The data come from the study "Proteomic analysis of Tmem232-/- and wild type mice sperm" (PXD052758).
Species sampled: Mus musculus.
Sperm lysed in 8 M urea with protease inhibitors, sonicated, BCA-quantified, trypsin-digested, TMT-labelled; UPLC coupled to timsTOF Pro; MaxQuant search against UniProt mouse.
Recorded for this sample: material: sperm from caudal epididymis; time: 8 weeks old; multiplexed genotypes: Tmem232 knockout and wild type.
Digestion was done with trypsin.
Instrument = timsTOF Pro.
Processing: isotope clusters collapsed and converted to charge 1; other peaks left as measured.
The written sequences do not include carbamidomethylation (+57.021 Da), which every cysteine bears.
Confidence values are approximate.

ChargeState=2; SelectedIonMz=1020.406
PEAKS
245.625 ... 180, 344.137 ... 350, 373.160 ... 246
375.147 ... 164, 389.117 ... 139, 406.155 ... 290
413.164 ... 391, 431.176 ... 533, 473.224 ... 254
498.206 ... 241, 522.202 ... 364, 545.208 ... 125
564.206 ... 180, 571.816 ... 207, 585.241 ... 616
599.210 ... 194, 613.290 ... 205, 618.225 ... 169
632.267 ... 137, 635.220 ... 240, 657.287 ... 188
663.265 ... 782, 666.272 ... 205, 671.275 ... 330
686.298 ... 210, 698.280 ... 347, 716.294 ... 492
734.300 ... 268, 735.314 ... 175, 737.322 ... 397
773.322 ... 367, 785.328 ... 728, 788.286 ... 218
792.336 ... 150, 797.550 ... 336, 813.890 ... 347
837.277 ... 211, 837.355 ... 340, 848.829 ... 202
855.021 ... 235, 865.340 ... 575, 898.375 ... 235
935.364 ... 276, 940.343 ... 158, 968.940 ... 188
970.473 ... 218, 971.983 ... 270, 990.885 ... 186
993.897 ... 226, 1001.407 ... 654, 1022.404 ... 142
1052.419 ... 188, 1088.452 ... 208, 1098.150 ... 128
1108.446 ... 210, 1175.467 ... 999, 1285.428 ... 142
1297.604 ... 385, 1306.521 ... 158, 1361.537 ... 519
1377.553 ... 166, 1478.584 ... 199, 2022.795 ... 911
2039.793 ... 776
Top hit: DEVSMTAMSSSEEASCYR
Posterior probability: 0.99
Mods: only the fixed ones
Formula: C79H126N22O35S3
Explained intensity: 42%
Bonds covered: 12 of 17
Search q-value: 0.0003
Measured neutral mass: 2038.797 Da
Explained peaks: {"413.16": "b4-H2O", "431.18": "b4", "498.21": "y3", "585.24": "y4", "663.27": "b6", "716.29": "b7-H2O", "734.30": "b7", "785.33": "y6", "848.83": "y15++", "865.34": "b8", "898.38": "y16++", "1001.41": "y8", "1088.45": "y9", "1108.45": "b11-H2O", "1175.47": "y10", "1306.52": "y11", "1377.55": "y12", "1478.58": "y13", "2039.79": "parent"}